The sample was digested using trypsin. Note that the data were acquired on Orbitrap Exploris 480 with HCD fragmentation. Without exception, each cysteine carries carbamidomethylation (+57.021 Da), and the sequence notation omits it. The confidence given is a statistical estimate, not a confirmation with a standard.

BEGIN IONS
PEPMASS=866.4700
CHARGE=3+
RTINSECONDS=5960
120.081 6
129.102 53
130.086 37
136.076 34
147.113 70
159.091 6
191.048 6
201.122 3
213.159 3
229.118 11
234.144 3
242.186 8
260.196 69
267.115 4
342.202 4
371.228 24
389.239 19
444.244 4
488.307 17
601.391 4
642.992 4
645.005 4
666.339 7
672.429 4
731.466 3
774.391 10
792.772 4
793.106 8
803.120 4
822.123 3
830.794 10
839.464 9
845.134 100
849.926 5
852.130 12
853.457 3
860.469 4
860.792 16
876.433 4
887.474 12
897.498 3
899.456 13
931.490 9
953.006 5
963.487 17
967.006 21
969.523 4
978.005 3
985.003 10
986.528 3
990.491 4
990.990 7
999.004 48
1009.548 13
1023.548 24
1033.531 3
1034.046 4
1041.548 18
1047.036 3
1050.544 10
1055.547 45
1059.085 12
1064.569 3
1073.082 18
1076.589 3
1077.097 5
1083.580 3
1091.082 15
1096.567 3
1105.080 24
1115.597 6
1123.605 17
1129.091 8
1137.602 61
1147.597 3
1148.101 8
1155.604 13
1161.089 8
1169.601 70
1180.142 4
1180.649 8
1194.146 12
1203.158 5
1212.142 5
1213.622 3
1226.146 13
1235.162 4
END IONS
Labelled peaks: 147.113 y1 +K, 260.196 y2 +L, 389.239 y3 +E, 488.307 y4 +V, 601.391 y5 +I, 672.429 y6 +A, 969.523 y16^2, 1076.589 y18^2 +TI, 803.120 y20^3 +VR, 191.048 b1 +(+43.01)-M(+15.99), 774.391 b6, 887.474 b7 +L, 444.244 b7^2, 1050.544 b8 +Y, 849.926 b13^2, 899.456 b14^2 +V, 963.487 b15^2 +Q, 999.004 b16^2 +A, 1055.547 b17^2 +I, 1105.080 b18^2 +V, 1169.601 b19^2 +E, 1226.146 b20^2 +L, 129.102 y1-H2O, 130.086 y1-NH3, 242.186 y2-H2O, 371.228 y3-H2O, 990.491 b16-NH3^2, 1047.036 b17-NH3^2, 1096.567 b18-NH3^2, 1161.089 b19-NH3^2, 845.134 p-CH4SO^3, 860.469 p-H2O^3, 860.792 p-NH3^3, 201.122 TV internal, 213.159 IV internal, 229.118 VE internal, 342.202 IVE internal, 136.076 Y immonium, 990.990 b16-NH3^2 iso1, 1077.097 y18^2 iso1
Possible identities:
- (+43.01)-M(+15.99)VRTINLYYNNRTVQAIVELK | 0.45
- none of these | 0.55
Observed mass: 2596.388 Da